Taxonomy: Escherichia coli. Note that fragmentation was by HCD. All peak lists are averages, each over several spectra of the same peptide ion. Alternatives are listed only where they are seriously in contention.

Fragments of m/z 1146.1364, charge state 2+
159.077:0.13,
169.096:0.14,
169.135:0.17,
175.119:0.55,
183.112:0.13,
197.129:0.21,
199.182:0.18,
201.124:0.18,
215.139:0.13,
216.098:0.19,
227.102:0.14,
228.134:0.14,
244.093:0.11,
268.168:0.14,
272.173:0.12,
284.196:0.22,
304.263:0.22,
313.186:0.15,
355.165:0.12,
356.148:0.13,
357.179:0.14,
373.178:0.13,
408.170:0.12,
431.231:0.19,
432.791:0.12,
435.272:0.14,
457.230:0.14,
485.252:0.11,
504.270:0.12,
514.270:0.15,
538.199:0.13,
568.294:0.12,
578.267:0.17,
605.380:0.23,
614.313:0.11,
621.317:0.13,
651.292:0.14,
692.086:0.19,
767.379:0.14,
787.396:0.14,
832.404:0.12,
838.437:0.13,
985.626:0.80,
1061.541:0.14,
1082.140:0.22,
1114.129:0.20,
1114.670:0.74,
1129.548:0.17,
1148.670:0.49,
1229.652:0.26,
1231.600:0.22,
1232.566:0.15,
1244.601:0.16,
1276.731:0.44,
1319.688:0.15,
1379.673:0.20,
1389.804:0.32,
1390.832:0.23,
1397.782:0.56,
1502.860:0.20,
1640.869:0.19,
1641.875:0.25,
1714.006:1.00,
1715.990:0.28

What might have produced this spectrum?
VALM[Oxidation]M[Oxidation]PNLLQYPVALFGILR
Reliability: 0.99
Next best: nothing close

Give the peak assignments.
- y15, 1714.006
- y9, 985.626
- y1, 175.119
- y10, 1148.670
- y11, 1276.731
- y12, 1389.804
- y5, 605.380
- b3, 284.196
- y13, 1502.860
- parent-CH4SO²⁺, 1114.129
- b4, 431.231
- b5, 578.267
- b5-CH4SO, 514.270
- int. PVA, 268.168
- b8-CH4SO, 838.437

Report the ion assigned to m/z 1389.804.
That's y12 at m/z 1389.804, in other words the last 12 residues (LQYPVALFGILR), charge 1+.